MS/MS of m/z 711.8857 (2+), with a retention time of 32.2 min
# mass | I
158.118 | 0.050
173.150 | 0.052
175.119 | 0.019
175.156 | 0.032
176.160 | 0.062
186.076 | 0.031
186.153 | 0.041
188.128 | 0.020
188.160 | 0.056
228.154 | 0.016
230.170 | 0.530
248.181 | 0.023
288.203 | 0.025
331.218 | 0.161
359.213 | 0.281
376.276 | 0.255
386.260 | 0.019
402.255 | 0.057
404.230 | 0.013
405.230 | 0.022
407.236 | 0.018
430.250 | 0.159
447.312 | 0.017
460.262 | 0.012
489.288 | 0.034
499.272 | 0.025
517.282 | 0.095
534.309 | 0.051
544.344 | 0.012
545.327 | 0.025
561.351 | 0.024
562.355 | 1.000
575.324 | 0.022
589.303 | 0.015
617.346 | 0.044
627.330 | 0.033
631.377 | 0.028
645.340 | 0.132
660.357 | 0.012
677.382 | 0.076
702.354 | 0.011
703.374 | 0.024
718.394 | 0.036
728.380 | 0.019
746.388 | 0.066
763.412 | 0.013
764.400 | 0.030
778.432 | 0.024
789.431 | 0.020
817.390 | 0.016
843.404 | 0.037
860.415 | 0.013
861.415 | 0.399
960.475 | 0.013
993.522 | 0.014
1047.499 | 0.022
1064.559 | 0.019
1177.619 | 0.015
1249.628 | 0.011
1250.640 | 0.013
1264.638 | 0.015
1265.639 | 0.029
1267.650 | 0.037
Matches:
1. (tmt)-EASQTN(deam)WK(tmt) (confidence 99%)
Modified residues: a TMT 6/10/11-plex tag on the N-terminus, deamidation on N6 and a TMT 6/10/11-plex tag on K8 | Calculated mass: 1421.7556 Da | Precursor mass error: +0.8 ppm | Intensity explained: 80% | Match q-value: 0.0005 | Source protein: Titin (Ttn, A2ASS6) | Protein positions: 29487-29494 | Organism: Mus musculus | Stretches of unproven order: none
Peak assignments: intact tag (230.170); a1 (331.218); b1 (359.213); y1 (376.276); a2 (402.255); b2 (430.250); a3 (489.288); b3-H2O (499.272); b3 (517.282); y2-H2O (544.344); y2-NH3 (545.327); y2 (562.355); a4 (617.346); b4-H2O (627.330); b4 (645.340); y3-NH3 (660.357); y3 (677.382); p-NH3++ (703.374); a5 (718.394); b5-H2O (728.380); b5 (746.388); y4 (778.432); b6-H2O (843.404); b6 (861.415); y6 (993.522); b7 (1047.499); y7 (1064.559)

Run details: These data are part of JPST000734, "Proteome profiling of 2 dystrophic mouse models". Source organism: Mus musculus. Sample conditions: strain: C57BL/6 background; material: tibialis anterior muscle; health: mixed: healthy and Duchenne muscular dystrophy models; time: 16 weeks of age; multiplexed genotypes: wild type, mdx, mdx52 (3 mice each); fraction: IEF fraction 24. Protein cleavage by trypsin. Instrument: Q Exactive; fragmentation: HCD.